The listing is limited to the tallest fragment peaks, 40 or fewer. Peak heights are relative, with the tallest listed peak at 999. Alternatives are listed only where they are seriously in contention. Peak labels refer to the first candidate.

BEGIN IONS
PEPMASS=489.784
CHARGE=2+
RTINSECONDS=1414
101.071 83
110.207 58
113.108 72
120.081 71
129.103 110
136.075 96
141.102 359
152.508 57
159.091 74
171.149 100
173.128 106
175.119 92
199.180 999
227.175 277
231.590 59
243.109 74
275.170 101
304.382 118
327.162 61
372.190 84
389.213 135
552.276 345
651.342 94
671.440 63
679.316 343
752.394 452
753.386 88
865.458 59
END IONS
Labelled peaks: 275.170 -> y2 +QK, 389.213 -> y3 +N, 552.276 -> y4 +Y, 651.342 -> y5 +V, 752.394 -> y6 +T, 227.175 -> b2 +IL, 129.103 -> y1-H2O, 372.190 -> y3-NH3, 199.180 -> a2, 243.109 -> int(NQ), 101.071 -> immonium Q, 136.075 -> immonium Y
Candidate: ILTVYNQK
Match probability: 0.99
Modified residues: none
Elemental formula: C45H75N11O13
Intensity explained: 62%
Bond coverage: 5 of 7
Observed mass: 977.553 Da
Order not shown by the fragments: Q7-K8

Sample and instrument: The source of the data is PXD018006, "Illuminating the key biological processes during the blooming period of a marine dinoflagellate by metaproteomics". The material is from Prorocentrum donghaiense. Metaproteomic comparison of field-collected cells of the bloom-forming marine dinoflagellate Prorocentrum donghaiense at non-bloom, mid-bloom and late-bloom stages, asking how high biomass growth is sustained under low CO2 and inorganic nutrients. The deposited runs appear to be high-pH fractions of peptide samples. Sample details: material: cells (field phytoplankton); setting: coastal sea, dinoflagellate bloom area; extract: tryptic peptides, high-pH reversed-phase fraction. Proteins were subjected to digestion with trypsin. The instrument was Q Exactive HF, and the fragmentation method was HCD.